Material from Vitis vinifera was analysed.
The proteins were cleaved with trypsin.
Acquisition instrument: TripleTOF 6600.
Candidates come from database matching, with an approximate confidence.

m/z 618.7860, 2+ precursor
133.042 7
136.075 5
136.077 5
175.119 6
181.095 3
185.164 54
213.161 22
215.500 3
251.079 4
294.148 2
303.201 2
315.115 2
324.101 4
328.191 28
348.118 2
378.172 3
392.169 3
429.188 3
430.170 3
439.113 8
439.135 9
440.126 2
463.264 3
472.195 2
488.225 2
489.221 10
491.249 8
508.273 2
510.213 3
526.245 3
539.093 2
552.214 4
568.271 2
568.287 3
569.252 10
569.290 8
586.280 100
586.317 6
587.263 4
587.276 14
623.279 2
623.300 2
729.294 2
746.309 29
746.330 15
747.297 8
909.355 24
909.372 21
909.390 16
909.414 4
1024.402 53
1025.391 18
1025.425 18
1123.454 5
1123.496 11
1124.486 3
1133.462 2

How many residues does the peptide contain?
The peptide is 10 residues long.

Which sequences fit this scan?
  IVDYC[Carbamidomethyl]PPGC[Carbamidomethyl]R (90%)

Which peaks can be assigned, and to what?
133.042 [immonium C(cam)], 136.075 [immonium Y], 175.119 [y1], 185.164 [a2], 213.161 [b2], 315.115 [internal-PGC[Carbamidomethyl]], 324.101 [internal-YC[Carbamidomethyl]], 328.191 [b3], 378.172 [internal-VDY], 392.169 [y3], 439.135 [internal-DYC[Carbamidomethyl]], 472.195 [y4-NH3], 489.221 [y4], 491.249 [b4], 569.252 [y5-NH3], 586.280 [y5], 587.276 [y5 M+1], 729.294 [y6-NH3], 746.309 [y6], 909.372 [y7], 1024.402 [y8], 1025.391 [y8 M+1], 1123.454 [y9]